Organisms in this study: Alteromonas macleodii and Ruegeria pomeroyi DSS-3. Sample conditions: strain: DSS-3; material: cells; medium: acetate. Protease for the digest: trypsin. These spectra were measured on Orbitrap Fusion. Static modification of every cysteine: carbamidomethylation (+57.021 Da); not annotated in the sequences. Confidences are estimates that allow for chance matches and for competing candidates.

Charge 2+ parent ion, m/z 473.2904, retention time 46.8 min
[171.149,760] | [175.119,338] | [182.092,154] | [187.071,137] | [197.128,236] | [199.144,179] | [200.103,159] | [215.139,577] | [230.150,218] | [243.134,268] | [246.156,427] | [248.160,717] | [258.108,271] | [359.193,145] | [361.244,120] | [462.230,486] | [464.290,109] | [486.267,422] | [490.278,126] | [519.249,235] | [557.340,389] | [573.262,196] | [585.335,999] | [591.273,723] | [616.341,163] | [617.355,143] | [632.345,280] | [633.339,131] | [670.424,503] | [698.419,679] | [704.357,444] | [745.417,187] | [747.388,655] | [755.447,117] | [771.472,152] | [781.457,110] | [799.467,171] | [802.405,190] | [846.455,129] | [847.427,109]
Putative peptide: RDTLVLTK (prob. 99%)
Calculated mass: 944.5655 Da; Backbone bonds with an ion: 4 of 7; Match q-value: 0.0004; Protein match: Large ribosomal subunit protein uL4 (rplD, Q5LLU7); Precursor neutral mass: 944.566 Da
Annotation: 230.150 = y2-H2O, 248.160 = y2, 361.244 = y3, 486.267 = b4, 557.340 = a5, 585.335 = b5, 670.424 = a6, 698.419 = b6, 771.472 = a7, 781.457 = b7-H2O, 799.467 = b7